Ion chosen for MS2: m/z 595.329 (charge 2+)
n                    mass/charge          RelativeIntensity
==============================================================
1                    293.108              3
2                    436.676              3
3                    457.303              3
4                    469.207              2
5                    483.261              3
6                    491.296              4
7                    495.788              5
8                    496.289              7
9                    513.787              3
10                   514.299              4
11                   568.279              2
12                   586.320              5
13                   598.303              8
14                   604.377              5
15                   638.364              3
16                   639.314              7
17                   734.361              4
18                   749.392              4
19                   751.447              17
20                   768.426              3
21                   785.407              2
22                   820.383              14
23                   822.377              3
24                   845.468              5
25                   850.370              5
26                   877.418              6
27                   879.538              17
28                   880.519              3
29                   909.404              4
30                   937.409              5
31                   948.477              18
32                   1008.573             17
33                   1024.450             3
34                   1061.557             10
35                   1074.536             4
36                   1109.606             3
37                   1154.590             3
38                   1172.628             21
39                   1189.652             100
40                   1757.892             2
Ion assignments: 820.383 [y6], 948.477 [y7 +K], 1061.557 [y8 +L], 457.303 [b4], 604.377 [b5 +F], 751.447 [b6 +F], 879.538 [b7 +K], 1008.573 [b8 +E], 293.108 [y2-18], 568.279 [y4-18], 495.788 [b8-18^2], 586.320 [parent-18^2], 1189.652 [parent]
Peptide matches: {"KLKSFFKEY": "very strong"}
Modified residues: none; Theoretical neutral mass: 1188.6543 Da; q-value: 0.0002; Source protein: RNA-binding protein 34 (RBM34, P42696); Protein positions: 200-208; Neutral mass: 1188.643 Da; Order not shown by the fragments: none

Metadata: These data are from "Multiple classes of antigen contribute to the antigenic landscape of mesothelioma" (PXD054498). The origin of the sample is Homo sapiens. The sample: material: pleural effusion cells; clinical group: epithelioid malignant pleural mesothelioma; extract: HLA class I peptides (W6/32 immunoprecipitation). Data were acquired on peptides that had not been treated with a protease. Mass spectrometer used: Bruker Daltonics timsTOF series.